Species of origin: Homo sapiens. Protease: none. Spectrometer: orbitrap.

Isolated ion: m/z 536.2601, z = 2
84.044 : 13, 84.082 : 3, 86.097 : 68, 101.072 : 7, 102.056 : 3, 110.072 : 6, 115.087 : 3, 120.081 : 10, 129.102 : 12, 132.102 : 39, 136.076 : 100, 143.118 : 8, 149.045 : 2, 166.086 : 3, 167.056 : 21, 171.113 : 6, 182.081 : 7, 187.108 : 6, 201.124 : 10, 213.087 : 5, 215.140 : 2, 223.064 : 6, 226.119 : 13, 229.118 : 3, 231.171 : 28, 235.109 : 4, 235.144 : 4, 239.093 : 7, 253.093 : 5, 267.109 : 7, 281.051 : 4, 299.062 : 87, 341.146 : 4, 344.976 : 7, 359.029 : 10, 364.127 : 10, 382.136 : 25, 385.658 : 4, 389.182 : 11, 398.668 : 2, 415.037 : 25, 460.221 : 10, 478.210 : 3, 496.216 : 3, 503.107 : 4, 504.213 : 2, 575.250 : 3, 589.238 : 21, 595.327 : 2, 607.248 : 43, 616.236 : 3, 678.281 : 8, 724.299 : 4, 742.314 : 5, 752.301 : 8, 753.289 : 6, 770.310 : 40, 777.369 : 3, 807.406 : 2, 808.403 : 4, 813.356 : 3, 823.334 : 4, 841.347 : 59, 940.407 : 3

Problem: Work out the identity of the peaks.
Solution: y1 +I (132.10), y2 +V (231.17), b2 +EH (267.11), b3 +D (382.14), b5 +PQ (607.25), b6 +Y (770.31), b6++ (385.66), b7 +A (841.35), b3-H2O (364.13), b5-H2O (589.24), b6-H2O (752.30), b6-NH3 (753.29), b7-H2O (823.33), a1 (102.06), a6 (742.31), a7 (813.36), internal AV-CO (143.12), internal AV (171.11), internal DP (213.09), internal PQ (226.12), internal YA (235.11), internal HD (253.09), internal DPQ (341.15), internal PQY (389.18), internal PQYA (460.22), internal DPQY (504.21), imm. E-H2O (84.04), imm. L/I (86.10), imm. Q (101.07), imm. H (110.07), imm. Y (136.08)

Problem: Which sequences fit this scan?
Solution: EHDPQYAVI
Reliability: firm, 99%

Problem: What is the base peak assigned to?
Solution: m/z 136.076, ion imm. Y, the immonium ion of tyrosine.

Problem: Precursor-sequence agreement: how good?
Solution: With a calculated m/z of 536.2589, the error comes to +2.2 ppm.

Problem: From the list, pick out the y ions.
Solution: y1 and y2.